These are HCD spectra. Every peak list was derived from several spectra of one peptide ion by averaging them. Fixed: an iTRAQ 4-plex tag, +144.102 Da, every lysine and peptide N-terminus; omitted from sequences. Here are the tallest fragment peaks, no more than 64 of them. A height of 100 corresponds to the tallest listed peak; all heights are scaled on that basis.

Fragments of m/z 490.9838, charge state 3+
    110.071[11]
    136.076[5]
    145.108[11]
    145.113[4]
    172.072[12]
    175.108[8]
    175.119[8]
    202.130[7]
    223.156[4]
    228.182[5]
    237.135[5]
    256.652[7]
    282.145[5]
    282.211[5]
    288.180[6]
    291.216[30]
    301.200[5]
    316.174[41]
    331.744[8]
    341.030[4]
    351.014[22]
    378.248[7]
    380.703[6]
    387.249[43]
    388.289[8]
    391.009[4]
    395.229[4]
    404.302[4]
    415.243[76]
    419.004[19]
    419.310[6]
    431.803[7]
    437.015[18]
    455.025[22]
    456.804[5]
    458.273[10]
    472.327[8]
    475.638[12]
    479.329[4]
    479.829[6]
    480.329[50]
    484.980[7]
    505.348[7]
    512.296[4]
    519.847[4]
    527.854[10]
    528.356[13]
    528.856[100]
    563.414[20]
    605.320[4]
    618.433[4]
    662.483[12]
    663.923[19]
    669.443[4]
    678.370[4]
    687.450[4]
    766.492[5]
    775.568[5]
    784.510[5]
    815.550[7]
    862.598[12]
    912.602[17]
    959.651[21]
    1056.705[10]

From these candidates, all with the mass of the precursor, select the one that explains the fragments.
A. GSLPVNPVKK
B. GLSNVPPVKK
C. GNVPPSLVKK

Selected: C, GNVPPSLVKK.

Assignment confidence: high, 99%
Fragment matches:
* 528.856 = y7(2+)
* 415.243 = b3
* 480.329 = y6(2+)
* 387.249 = a3
* 316.174 = b2
* 291.216 = y1
* 959.651 = y6
* 563.414 = y2
* 862.598 = y5
* 662.483 = y3
* 145.108 = intact tag
* 1056.705 = y7
* 331.744 = y3(2+)
* 388.289 = y4(2+)
* 202.130 = b1
* 431.803 = y5(2+)
* 484.980 = precursor-18(3+)
* 288.180 = a2
* 775.568 = y4
* 766.492 = PPSLVK internal
* 282.145 = PPS internal
* 282.211 = y2(2+)
* 395.229 = PPSL internal
* 512.296 = b4
* 678.370 = b6-18
* 519.847 = y7-18(2+)
* 669.443 = PSLVK internal